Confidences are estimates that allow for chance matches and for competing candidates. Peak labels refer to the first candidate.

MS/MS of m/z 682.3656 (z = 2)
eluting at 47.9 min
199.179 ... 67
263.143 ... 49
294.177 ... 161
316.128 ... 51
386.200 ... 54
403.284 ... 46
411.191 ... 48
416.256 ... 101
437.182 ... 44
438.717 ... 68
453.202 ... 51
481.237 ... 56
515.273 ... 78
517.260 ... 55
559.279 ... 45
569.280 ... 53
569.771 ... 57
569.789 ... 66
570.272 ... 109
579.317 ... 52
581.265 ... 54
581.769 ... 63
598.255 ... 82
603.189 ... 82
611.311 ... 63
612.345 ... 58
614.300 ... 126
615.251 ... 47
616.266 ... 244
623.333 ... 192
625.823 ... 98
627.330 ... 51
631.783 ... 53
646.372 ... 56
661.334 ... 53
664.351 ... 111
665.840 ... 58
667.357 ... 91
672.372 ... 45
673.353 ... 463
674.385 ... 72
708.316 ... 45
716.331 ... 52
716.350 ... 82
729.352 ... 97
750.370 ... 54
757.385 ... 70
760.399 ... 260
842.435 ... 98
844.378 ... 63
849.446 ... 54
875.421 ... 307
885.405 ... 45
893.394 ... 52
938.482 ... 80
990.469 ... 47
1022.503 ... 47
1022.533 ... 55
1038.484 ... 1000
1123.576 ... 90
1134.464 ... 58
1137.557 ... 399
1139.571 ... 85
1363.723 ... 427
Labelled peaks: 294.177 y(2), 623.333 y(5), 760.399 y(6), 875.421 y(7), 1038.484 y(8), 1137.557 y(9), 569.280 y(9)++, 625.823 y(10)++, 842.435 b(7), 199.179 a(2), 673.353 parent-H2O++, 1363.723 parent
Candidates, best first:
#1 IIVYDHTVEFK - almost certain, 99%
Mods: none | Bonds covered: 8 of 10 | Protein match: Zonadhesin-like (LOC116037329, A0A8D0ARM6) | Protein positions: 1406-1416 | Precursor neutral mass: 1362.717 Da | Order not fixed by the main ion series: V8-E9, F10-K11

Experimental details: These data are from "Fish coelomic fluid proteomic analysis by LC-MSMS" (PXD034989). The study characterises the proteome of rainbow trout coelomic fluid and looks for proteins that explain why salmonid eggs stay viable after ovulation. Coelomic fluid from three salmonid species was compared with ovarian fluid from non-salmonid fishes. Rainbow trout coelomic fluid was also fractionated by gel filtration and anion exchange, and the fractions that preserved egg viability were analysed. The peptides come from proteins digested with trypsin. The mass spectrometer was timsTOF Pro.